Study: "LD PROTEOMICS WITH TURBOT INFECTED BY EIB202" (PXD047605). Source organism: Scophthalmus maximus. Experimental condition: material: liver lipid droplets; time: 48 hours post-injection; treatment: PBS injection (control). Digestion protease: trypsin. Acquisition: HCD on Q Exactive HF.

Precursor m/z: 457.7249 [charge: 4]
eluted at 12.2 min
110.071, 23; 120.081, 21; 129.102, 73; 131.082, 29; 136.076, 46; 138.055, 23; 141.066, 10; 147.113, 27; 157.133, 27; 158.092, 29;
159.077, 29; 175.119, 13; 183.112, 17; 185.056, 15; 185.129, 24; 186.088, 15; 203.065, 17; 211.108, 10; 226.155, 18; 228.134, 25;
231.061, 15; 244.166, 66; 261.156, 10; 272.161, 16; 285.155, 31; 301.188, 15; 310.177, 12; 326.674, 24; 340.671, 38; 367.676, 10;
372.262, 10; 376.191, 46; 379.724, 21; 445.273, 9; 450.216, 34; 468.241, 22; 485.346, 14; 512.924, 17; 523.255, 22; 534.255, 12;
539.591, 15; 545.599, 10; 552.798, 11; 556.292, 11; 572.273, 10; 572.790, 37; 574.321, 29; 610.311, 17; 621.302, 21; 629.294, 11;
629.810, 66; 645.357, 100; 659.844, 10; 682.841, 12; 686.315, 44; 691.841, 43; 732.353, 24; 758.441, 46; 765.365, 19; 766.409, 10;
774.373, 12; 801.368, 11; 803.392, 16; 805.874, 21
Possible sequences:
1. INAM(ox)YDHTM(ox)YALKPK [confident]
Modifications: oxidation on M4 and oxidation on M9 | Molecular formula: C81H126N20O24S2 | Calculated monoisotopic mass: 1826.8695 Da | Error: +0.5 ppm | Bonds covered: 10 of 14 | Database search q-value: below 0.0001 | Observed mass: 1826.870 Da | Order not fixed by the main ion series: H7-A11
Annotation:
mz,ion
147.113,y1+
244.166,y2+
372.262,y3+
485.346,y4+
552.798,y9++
610.311,y10++
691.841,y11++
765.365,y12++
534.255,y13+++
572.273,y14+++
228.134,b2+
129.102,y1-H2O+
226.155,y2-H2O+
659.844,y11-CH4SO++
682.841,y11-H2O++
211.108,b2-NH3+
110.071,imm. H
136.076,imm. Y